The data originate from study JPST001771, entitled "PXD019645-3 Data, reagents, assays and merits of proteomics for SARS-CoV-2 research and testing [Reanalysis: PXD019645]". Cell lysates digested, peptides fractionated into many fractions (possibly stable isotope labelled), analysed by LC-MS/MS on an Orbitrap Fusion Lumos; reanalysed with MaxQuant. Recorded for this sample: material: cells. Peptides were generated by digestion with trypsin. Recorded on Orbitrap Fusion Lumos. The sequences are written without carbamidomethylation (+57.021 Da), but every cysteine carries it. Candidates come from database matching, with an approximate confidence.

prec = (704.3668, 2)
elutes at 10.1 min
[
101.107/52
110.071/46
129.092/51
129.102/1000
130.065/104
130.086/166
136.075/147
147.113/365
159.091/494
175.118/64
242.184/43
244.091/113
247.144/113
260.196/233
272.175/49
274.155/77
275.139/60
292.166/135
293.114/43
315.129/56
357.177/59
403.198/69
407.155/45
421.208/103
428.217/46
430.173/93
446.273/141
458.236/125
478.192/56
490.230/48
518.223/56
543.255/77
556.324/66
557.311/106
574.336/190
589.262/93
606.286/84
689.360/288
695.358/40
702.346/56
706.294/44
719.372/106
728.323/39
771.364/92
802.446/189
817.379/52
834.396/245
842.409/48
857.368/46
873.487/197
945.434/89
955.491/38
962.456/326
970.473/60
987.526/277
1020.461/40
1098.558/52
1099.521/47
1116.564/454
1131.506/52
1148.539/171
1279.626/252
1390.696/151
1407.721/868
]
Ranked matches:
1. KYENAIDQWLK: confident
Mods: none | Calculated mass: 1406.7194 Da | Error: -0.3 ppm | Bond coverage: 10 of 10 | Observed mass: 1406.719 Da | Order not fixed by the main ion series: none
Annotation: 129.102 -> y1-H2O+, 1407.721 -> prec+, 159.091 -> imm W, 1116.564 -> y9+, 147.113 -> y1+, 962.456 -> b8+, 689.360 -> y5+, 987.526 -> y8+, 1279.626 -> y10+, 834.396 -> b7+, 260.196 -> y2+, 873.487 -> y7+, 574.336 -> y4+, 802.446 -> y6+, 1148.539 -> b9+, 130.086 -> y1-NH3+, 136.075 -> imm Y, 446.273 -> y3+, 292.166 -> b2+, 244.091 -> internal-EN, 719.372 -> b6+, 557.311 -> y4-NH3+, 421.208 -> b3+, 430.173 -> internal-DQW, 589.262 -> b5-NH3+, 945.434 -> b8-NH3+, 606.286 -> b5+, 274.155 -> b2-H2O+, 543.255 -> internal-IDQW, 403.198 -> b3-H2O+, 556.324 -> y4-H2O+, 275.139 -> b2-NH3+, 357.177 -> internal-IDQ, 478.192 -> internal-YENA, 315.129 -> internal-ENA, 518.223 -> b4-NH3+, 702.346 -> b6-NH3+, 817.379 -> b7-NH3+, 1131.506 -> b9-NH3+, 1098.558 -> y9-H2O+, 101.107 -> a1+, 428.217 -> internal-ENAI, 407.155 -> internal-YEN, 242.184 -> y2-H2O+, 293.114 -> internal-YE, 695.358 -> prec-H2O++